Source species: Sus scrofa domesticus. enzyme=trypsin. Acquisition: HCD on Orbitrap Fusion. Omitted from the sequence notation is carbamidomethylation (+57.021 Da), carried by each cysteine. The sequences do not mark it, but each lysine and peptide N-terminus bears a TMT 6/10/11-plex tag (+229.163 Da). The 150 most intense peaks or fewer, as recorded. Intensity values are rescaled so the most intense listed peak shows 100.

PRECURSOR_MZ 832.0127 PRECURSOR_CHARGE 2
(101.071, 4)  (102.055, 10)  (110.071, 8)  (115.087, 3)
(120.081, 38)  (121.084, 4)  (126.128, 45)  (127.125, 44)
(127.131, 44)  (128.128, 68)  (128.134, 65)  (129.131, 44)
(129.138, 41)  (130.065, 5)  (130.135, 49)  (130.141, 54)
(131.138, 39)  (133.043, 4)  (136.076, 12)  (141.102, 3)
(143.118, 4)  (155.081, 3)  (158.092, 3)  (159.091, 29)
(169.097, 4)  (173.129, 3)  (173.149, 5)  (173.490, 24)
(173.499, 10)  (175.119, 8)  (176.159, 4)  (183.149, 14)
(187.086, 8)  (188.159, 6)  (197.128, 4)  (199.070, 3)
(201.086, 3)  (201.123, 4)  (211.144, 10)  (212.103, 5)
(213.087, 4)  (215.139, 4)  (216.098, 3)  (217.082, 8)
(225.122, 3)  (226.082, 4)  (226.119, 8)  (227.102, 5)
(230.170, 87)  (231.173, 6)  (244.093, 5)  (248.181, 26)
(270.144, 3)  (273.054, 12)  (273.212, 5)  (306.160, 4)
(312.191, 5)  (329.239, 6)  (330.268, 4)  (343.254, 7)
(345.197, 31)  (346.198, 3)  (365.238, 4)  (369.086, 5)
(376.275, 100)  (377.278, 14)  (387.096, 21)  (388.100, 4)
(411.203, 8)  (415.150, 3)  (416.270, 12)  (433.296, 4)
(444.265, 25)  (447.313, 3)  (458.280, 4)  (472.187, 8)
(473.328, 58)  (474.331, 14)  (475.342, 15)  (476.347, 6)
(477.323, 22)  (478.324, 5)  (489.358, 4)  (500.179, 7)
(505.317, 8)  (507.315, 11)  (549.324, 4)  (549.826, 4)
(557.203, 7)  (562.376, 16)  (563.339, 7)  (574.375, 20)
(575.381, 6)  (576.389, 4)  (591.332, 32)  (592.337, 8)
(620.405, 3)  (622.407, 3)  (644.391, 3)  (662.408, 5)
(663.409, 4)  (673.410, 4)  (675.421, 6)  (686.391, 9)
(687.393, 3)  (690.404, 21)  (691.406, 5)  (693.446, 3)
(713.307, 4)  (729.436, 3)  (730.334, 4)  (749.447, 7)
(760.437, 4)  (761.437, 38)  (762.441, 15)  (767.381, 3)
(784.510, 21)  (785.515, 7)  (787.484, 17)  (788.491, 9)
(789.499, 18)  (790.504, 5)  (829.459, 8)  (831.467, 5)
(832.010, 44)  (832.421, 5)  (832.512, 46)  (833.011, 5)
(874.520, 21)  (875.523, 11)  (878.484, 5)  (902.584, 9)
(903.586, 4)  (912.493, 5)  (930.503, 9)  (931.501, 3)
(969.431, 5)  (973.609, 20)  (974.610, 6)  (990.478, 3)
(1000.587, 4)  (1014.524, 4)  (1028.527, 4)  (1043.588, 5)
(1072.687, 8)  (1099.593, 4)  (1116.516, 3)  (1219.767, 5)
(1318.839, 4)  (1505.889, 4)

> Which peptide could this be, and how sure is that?
DVFVAIVQSVK
Chance of being right: 99%

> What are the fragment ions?
y1 (376.275), y2 (475.342), y3 (562.376), y5 (789.499), y6 (902.584), y8 (1072.687), y9 (1219.767), y10 (1318.839), b1 (345.197), b2 (444.265), b3 (591.332), b4 (690.404), b5 (761.437), b6 (874.520), y4-NH3 (673.410), a2 (416.270), a3 (563.339), a4 (662.408), precursor^2 (832.010), immonium Q (101.071), immonium F (120.081), cleaved tag (230.170), tag reporter (126.128), tag reporter (127.125), tag reporter (127.131), tag reporter (128.128), tag reporter (128.134), tag reporter (129.131), tag reporter (129.138), tag reporter (130.135), tag reporter (130.141), tag reporter (131.138), immonium F 13C (121.084), cleaved tag 13C (231.173), b1 13C (346.198), y1 13C (377.278), y2 13C (476.347), b3 13C (592.337), a4 13C (663.409), b4 13C (691.406), b5 13C (762.441), y5 13C (790.504), precursor^2 13C (832.512), precursor^2 13C2 (833.011), b6 13C (875.523), y6 13C (903.586)

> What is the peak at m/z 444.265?
The annotation at m/z 444.265 is b2, which stands for the first 2 residues (DV), charge 1+.